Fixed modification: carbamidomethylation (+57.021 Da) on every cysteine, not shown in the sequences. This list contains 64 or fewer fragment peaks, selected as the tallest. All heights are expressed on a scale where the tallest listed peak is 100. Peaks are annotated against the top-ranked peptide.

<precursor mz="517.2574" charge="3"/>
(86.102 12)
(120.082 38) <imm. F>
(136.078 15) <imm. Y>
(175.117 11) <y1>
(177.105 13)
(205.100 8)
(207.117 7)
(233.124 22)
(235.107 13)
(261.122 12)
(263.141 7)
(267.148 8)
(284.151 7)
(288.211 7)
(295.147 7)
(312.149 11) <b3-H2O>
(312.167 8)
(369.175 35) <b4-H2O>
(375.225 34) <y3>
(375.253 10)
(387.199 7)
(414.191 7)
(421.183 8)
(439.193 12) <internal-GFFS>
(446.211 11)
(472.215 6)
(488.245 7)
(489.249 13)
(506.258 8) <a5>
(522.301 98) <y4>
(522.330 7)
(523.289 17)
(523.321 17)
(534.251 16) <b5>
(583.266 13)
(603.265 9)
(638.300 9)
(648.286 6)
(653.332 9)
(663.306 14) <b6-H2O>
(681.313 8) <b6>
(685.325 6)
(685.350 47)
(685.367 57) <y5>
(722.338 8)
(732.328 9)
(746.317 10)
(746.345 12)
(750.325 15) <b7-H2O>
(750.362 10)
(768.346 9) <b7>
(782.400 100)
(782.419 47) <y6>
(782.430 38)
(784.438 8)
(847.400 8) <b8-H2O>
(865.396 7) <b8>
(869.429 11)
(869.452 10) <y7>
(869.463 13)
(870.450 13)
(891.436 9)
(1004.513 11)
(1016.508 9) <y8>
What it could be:
1) ESLGFFSPYFSLR (99%)
Mods: none | Elemental formula: C75H104N16O20 | Monoisotopic mass: 1548.7613 Da | Matched intensity: 44% | Bond coverage: 7 of 12 | Neutral mass: 1548.750 Da

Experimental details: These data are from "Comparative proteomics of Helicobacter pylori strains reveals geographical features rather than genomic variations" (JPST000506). Conditions of this sample: organism: Helicobacter pylori. The digest was prepared with trypsin.